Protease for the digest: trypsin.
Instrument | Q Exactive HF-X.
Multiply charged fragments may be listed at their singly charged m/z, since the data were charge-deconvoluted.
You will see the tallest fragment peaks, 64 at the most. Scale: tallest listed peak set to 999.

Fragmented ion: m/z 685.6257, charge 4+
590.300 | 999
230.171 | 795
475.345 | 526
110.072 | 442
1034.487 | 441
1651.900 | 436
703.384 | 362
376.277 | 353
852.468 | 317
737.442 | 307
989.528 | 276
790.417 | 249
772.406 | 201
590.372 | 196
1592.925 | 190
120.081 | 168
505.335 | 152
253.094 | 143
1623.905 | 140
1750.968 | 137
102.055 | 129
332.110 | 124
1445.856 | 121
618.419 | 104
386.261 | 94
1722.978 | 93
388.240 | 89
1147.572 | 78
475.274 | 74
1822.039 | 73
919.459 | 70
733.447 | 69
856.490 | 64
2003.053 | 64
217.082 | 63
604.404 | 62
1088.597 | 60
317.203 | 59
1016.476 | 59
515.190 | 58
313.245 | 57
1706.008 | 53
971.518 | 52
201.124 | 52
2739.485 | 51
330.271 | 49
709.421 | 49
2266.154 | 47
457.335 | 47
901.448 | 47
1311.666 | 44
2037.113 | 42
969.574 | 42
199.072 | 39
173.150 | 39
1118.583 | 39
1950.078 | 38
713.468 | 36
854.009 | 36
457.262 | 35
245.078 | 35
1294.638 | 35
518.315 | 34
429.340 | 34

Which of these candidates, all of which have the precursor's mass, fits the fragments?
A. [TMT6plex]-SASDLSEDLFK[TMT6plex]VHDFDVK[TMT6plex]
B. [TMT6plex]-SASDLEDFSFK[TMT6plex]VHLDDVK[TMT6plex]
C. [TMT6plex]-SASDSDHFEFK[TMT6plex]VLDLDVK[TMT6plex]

Candidate A, [TMT6plex]-SASDLSEDLFK[TMT6plex]VHDFDVK[TMT6plex]. b and y ions matched: 25 for A, 9 for B and 7 for C.

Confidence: 99%
Interpreted peaks:
102.055  immonium E
110.072  immonium H
120.081  immonium F
199.072  int(SE-H2O)
201.124  int(LS)
217.082  int(SE)
230.171  cleaved tag
245.078  int(ED)
253.094  int(HD)
317.203  b1
332.110  int(SED)
376.277  y1
388.240  b2
457.262  b3-H2O
457.335  y2-H2O
475.274  b3
475.345  y2
505.335  int(FK[TMT6plex])
515.190  int(HDFD)
590.300  b4
590.372  y3
604.404  int(FK[TMT6plex]V)
618.419  int(LFK[TMT6plex])
703.384  b5
709.421  int(K[TMT6plex]VHD)
733.447  int(DLFK[TMT6plex])
737.442  y4
772.406  b6-H2O
790.417  b6
852.468  y5
901.448  b7-H2O
919.459  b7
971.518  y6-H2O
989.528  y6
1016.476  b8-H2O
1034.487  b8
1088.597  y7
1147.572  b9
1294.638  b10
1445.856  y8
1592.925  y9
1623.905  a11
1651.900  b11
1706.008  y10
1722.978  a12
1750.968  b12
1950.078  y12
2003.053  b14
2037.113  y13
2739.485  parent